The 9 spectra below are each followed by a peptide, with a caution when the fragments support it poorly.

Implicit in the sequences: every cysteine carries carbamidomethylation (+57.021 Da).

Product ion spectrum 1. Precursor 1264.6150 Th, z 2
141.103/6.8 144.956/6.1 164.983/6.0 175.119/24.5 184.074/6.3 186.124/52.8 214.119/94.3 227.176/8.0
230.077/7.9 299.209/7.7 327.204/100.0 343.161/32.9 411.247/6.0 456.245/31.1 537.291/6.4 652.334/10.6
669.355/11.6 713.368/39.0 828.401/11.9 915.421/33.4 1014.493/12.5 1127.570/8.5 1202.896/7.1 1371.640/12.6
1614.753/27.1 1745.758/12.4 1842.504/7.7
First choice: NVLLNDIMGSVEDLVSDSSQHVR picked at isotope +1, 85%; else NVLLN(deam)DIMGSVEDLVSDSSQHVR, 15%
Either deamidation, or the instrument picked a heavier isotope.
Monoisotopic mass: 2526.2384 Da
Explained intensity: 90%
Bonds covered: 12 of 22
Protein match: Protein phosphatase PP2A regulatory subunit A (NCU00488, A7UVV2)
Order taken from the database: N1-V2, L4-D6, I7-M8, G9-V11, E12-D13, S18-Q20, H21-V22
Assigned peaks for the first candidate: [(327.204, "b3"), (214.119, "b2"), (186.124, "a2"), (713.368, "y6"), (915.421, "y8"), (343.161, "int. LND"), (456.245, "int. LLND"), (1614.753, "y15"), (175.119, "y1"), (1371.640, "y12"), (1014.493, "y9"), (828.401, "y7"), (669.355, "b6"), (652.334, "b6-NH3"), (1127.570, "y10"), (227.176, "int. LL"), (230.077, "int. ND"), (299.209, "a3"), (411.247, "y3")]

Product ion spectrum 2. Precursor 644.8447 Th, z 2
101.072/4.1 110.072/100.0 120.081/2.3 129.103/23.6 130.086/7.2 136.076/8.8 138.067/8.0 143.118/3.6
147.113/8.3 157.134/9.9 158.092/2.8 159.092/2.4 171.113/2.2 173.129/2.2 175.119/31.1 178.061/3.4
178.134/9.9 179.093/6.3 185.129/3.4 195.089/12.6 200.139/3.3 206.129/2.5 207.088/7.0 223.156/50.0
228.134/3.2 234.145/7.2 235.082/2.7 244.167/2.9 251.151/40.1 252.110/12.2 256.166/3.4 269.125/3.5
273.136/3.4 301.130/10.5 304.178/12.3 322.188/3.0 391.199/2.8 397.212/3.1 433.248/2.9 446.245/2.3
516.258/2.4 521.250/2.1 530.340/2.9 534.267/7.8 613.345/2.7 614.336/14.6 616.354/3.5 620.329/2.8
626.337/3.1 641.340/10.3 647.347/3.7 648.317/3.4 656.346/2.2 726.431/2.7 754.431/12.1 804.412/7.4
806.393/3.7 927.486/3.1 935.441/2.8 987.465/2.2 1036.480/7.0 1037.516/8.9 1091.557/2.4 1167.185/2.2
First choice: HLAYGVIHYSK picked at isotope +1, 99%
Monoisotopic mass: 1286.6772 Da
Explained intensity: 62%
Bonds covered: 7 of 10
Protein match: Vesicular-fusion protein SEC18 (NCU03387, Q1K5G2)
Order taken from the database: H1-L2, Y4-V6
Assigned peaks: [(110.072, "imm H"), (223.156, "a2"), (251.151, "b2"), (129.103, "y1-H2O"), (304.178, "b3-H2O"), (754.431, "b7"), (301.130, "int. HY"), (641.340, "b6"), (157.134, "int. LA-CO"), (136.076, "imm Y"), (147.113, "y1"), (534.267, "y4"), (234.145, "y2"), (130.086, "y1-NH3"), (647.347, "y5"), (185.129, "int. LA"), (273.136, "int. HY-CO"), (397.212, "y3"), (322.188, "b3"), (433.248, "int. YGVI"), (391.199, "int. AYGV"), (726.431, "a7"), (613.345, "a6"), (516.258, "y4-H2O"), (446.245, "b8 2+")]

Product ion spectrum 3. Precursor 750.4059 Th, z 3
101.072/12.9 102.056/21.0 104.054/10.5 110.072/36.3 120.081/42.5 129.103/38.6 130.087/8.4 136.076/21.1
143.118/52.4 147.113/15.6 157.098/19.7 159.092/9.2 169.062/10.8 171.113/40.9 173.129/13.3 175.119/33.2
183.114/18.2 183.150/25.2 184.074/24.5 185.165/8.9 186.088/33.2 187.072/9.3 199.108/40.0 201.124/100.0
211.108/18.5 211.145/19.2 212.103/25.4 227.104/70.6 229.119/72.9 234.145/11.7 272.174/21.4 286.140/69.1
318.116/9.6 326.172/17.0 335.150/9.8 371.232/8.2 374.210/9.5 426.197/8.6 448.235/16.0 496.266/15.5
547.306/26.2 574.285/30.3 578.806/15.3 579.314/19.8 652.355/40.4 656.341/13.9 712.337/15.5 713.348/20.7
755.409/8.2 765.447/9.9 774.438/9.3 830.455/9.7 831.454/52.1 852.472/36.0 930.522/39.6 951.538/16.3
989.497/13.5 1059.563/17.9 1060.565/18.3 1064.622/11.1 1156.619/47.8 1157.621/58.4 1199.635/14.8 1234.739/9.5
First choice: VGEMMTINHGLLVSLGVSHPR picked at isotope +2, 85%; else VGEMMTIN(deam)HGLLVSLGVSHPR picked at isotope +1, 5%
Either deamidation, or the instrument picked a heavier isotope.
Monoisotopic mass: 2246.1664 Da
Explained intensity: 25%
Bonds covered: 11 of 20
Protein match: Mevalonate kinase (NCU03633, Q1K7Q1)
Order taken from the database: V1-G2, M4-H9, G10-L11, G16-V17, S18-H19
Assigned peaks for the first candidate: [(286.140, "b3"), (652.355, "y6"), (129.103, "a2"), (110.072, "imm H"), (852.472, "y8"), (175.119, "y1"), (272.174, "y2"), (102.056, "imm E"), (157.098, "b2"), (951.538, "y9"), (496.266, "y4"), (1064.622, "y10"), (104.054, "imm M"), (765.447, "y7"), (374.210, "y7-H2O 2+"), (1234.739, "y12")]

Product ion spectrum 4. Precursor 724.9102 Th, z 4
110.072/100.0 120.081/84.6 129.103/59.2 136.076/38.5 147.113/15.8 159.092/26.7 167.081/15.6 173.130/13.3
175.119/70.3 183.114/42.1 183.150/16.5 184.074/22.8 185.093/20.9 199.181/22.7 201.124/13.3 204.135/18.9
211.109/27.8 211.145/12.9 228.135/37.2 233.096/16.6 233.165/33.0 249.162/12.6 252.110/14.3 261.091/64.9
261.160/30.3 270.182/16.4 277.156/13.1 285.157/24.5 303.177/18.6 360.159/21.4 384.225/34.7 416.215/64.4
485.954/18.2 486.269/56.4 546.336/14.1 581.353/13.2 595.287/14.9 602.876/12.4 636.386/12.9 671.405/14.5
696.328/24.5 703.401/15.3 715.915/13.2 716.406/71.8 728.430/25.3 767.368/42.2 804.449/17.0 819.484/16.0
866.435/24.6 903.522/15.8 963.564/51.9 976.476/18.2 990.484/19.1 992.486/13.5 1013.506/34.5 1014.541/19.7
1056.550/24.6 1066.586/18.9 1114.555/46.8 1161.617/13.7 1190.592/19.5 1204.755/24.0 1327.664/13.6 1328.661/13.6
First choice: LNPSVTLQRPIVLHNVTFVATYEGAR picked at isotope +1, 85%
Monoisotopic mass: 2894.5767 Da
Explained intensity: 33%
Bonds covered: 10 of 25
Protein match: MHD domain-containing protein (NCU04427, Q7RZ47)
Order taken from the database: L1-N2, P3-H14, N15-V16, Y22-E23, G24-A25
Assigned peaks: [(110.072, "imm H"), (120.081, "imm F"), (175.119, "y1"), (1114.555, "y10"), (767.368, "y7"), (136.076, "imm Y"), (228.135, "b2"), (1013.506, "y9"), (211.109, "b2-NH3"), (866.435, "y8"), (696.328, "y6"), (303.177, "y3"), (595.287, "y5"), (1328.661, "y12 M+1"), (1327.664, "y12")]

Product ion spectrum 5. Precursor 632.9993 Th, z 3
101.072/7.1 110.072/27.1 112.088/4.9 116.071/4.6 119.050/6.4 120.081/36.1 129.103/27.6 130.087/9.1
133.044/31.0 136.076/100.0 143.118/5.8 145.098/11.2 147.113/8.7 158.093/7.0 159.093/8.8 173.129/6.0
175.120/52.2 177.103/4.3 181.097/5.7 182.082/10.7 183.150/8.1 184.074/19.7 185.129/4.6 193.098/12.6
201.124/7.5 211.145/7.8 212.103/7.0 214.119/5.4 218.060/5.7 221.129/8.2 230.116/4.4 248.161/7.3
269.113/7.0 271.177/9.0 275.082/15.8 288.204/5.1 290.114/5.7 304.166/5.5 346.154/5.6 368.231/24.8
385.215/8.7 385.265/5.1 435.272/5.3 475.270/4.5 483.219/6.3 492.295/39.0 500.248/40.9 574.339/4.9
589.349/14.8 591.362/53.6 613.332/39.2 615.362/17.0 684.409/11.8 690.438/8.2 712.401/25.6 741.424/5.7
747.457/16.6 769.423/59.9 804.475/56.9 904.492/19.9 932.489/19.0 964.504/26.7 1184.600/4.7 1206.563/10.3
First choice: RLDDLVGYCGGVVGFLR picked at isotope +1, 99%
Monoisotopic mass: 1894.9724 Da
Explained intensity: 71%
Bonds covered: 14 of 16
Protein match: WD repeat containing protein 36 (NCU07011, Q7S8D5)
Order taken from the database: R1-D3
Assigned peaks: [(136.076, "imm Y"), (769.423, "b7"), (804.475, "y8"), (591.362, "y5"), (175.120, "y1"), (500.248, "b4"), (613.332, "b5"), (492.295, "y4"), (120.081, "imm F"), (133.044, "imm C(cam)"), (964.504, "y9"), (712.401, "b6"), (904.492, "a8"), (932.489, "b8"), (747.457, "y7"), (275.082, "int. CGG"), (684.409, "a6"), (1206.563, "b11"), (271.177, "y2-NH3"), (385.215, "b3"), (690.438, "y6"), (158.093, "y1-NH3"), (483.219, "b4-NH3"), (741.424, "a7"), (218.060, "int. CG"), (304.166, "int. VGF"), (214.119, "int. GGV"), (435.272, "y3"), (288.204, "y2"), (112.088, "imm R-NH3"), (574.339, "y5-NH3"), (1184.600, "y11"), (475.270, "y4-NH3")]

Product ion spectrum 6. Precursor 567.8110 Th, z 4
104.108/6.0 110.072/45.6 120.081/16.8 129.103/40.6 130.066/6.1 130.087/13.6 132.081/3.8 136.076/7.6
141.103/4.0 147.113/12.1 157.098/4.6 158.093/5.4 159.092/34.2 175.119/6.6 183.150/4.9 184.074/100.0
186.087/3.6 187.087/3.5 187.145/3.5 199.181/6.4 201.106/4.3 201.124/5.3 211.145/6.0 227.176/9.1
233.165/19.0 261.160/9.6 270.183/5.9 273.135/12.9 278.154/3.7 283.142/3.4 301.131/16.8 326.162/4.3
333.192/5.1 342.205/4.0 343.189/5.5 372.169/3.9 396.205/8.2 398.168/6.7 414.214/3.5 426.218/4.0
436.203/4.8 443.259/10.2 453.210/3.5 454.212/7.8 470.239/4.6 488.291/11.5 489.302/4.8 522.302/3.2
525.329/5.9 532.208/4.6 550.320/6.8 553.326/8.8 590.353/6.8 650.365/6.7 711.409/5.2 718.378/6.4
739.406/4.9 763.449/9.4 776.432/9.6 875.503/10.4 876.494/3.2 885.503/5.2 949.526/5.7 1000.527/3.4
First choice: HYLKPGQDLTLDWRPLWK picked at isotope +2, 90%
Monoisotopic mass: 2265.2059 Da
Explained intensity: 39%
Bonds covered: 7 of 17
Protein match: Proteasome activator subunit 4 (NCU05620, V5IN29)
Order taken from the database: H1-Y2, K4-D8, L9-L11, W13-L16
Assigned peaks: [(110.072, "imm H"), (129.103, "y1-H2O"), (159.092, "imm W"), (301.131, "b2"), (130.087, "y1-NH3"), (273.135, "a2"), (147.113, "y1"), (443.259, "y6 2+"), (553.326, "int. WRPL"), (396.205, "b3-H2O"), (136.076, "imm Y"), (398.168, "int. PGQD"), (885.503, "y6"), (333.192, "y2"), (470.239, "b8 2+"), (414.214, "b3"), (1000.527, "y7"), (283.142, "int. PGQ")]

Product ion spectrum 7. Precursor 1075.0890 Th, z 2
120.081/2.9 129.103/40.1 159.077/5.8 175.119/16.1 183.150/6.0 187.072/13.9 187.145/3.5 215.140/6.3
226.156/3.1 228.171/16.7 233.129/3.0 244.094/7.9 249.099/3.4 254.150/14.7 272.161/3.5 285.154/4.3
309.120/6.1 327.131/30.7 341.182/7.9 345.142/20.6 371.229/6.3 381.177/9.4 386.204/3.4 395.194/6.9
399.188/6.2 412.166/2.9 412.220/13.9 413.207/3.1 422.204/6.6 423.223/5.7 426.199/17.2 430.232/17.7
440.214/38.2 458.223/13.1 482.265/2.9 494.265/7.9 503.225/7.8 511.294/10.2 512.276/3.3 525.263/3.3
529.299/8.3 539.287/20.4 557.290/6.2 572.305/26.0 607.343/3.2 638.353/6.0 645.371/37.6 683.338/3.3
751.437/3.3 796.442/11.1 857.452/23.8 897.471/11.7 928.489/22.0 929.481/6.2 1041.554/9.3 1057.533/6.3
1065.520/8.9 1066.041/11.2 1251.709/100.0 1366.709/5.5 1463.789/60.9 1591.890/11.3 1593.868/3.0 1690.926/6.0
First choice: GEGTIVKPDPLLAPDQTLQR picked at isotope +1, 99%
Monoisotopic mass: 2147.1586 Da
Explained intensity: 68%
Bonds covered: 11 of 19
Protein match: Aspartokinase (NCU04118, Q1K7N1)
Order taken from the database: G1-E2, P8-D9, P10-L12, P14-D15, Q16-Q19
Assigned peaks: [(1251.709, "y11"), (1463.789, "y13"), (440.214, "b5-H2O"), (645.371, "y5"), (327.131, "b4-H2O"), (857.452, "y7"), (928.489, "y8"), (345.142, "b4"), (539.287, "b6-H2O"), (430.232, "a5"), (228.171, "int. VK"), (175.119, "y1"), (254.150, "int. GTI-H2O"), (187.072, "b2"), (458.223, "b5"), (897.471, "b9"), (1591.890, "y14"), (796.442, "y14 2+"), (529.299, "a6"), (341.182, "int. KPD"), (244.094, "b3"), (371.229, "int. GTIV"), (215.140, "int. TI"), (557.290, "b6"), (159.077, "a2"), (423.223, "int. PDPL"), (272.161, "int. GTI"), (187.145, "int. TI-CO"), (683.338, "int. PDQTLQ"), (607.343, "int. PDPLLA"), (226.156, "int. KP")]

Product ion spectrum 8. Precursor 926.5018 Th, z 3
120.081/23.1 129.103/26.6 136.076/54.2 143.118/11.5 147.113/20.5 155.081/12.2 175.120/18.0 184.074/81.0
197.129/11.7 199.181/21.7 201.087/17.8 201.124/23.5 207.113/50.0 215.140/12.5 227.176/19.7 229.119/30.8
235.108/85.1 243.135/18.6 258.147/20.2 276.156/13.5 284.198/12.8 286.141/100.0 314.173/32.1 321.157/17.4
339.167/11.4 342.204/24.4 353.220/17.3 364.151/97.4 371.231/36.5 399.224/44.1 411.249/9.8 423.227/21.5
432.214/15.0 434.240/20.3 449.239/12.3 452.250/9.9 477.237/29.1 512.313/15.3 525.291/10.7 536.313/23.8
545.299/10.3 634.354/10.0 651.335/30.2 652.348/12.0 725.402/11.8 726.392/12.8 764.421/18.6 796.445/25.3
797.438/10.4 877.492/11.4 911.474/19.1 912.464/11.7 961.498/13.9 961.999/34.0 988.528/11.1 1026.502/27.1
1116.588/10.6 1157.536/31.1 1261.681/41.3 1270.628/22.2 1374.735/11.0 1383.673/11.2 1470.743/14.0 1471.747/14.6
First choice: LDGLILDLPGPSLSLLMDDASLNHVR picked at isotope +3, 99%
Monoisotopic mass: 2773.4684 Da
Explained intensity: 37%
Bonds covered: 15 of 25
Protein match: Rab proteins geranylgeranyltransferase (NCU03191, Q7SGX8)
Order taken from the database: L1-D2, L6-L8, P9-L13, S14-L15, S21-L22, H24-V25
Assigned peaks: [(286.141, "b3"), (399.224, "b4"), (371.231, "a4"), (961.999, "y18 2+ M+1"), (1157.536, "y10"), (229.119, "b2"), (1026.502, "y9"), (796.445, "y7"), (342.204, "int. ILD"), (201.124, "a2"), (1270.628, "y11"), (258.147, "a3"), (911.474, "y8"), (175.120, "y1"), (512.313, "b5"), (1471.747, "y13 M+1"), (1470.743, "y13"), (961.498, "y18 2+"), (284.198, "int. GLI"), (725.402, "y6"), (339.167, "int. PGPS"), (525.291, "y4"), (452.250, "int. PGPSL"), (411.249, "y3")]

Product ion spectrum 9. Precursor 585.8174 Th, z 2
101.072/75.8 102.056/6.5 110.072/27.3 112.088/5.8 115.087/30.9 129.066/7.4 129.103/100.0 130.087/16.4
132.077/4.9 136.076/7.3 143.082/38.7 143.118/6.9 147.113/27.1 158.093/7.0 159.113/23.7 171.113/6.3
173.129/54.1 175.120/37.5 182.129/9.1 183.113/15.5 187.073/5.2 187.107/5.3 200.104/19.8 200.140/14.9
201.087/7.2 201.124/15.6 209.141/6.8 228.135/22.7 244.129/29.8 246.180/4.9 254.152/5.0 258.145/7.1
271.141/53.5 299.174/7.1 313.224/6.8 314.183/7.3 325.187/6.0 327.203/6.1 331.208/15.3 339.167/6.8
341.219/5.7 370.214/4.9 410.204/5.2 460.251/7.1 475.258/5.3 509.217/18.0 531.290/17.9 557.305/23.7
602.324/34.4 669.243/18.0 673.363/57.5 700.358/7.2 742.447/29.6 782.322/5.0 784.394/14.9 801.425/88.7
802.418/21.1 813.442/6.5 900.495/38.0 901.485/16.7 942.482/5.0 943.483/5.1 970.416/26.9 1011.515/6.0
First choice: AAQVQAAAE(me)AAR, 25%
Assigned peaks: [(801.425, "y8"), (101.072, "imm Q"), (673.363, "y7"), (271.141, "b3"), (143.082, "b2"), (900.495, "y9"), (175.120, "y1"), (602.324, "y6"), (115.087, "a2"), (531.290, "y5"), (784.394, "y8-NH3"), (299.174, "int. AQV"), (460.251, "y4"), (158.093, "y1-NH3"), (1011.515, "y10-NH3"), (112.088, "imm R-NH3"), (370.214, "b4")]

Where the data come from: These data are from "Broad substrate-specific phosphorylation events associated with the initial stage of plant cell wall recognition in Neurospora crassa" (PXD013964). Taxonomy: Neurospora crassa. Sample conditions: strain: FGSC 2489; genotype: wild type; medium: Vogel's salts, pre-grown on 2% sucrose; treatment: D-xylose; dose: 2 mM; time: 2 minute. Peptides were generated by digestion with trypsin. The instrument was Q Exactive.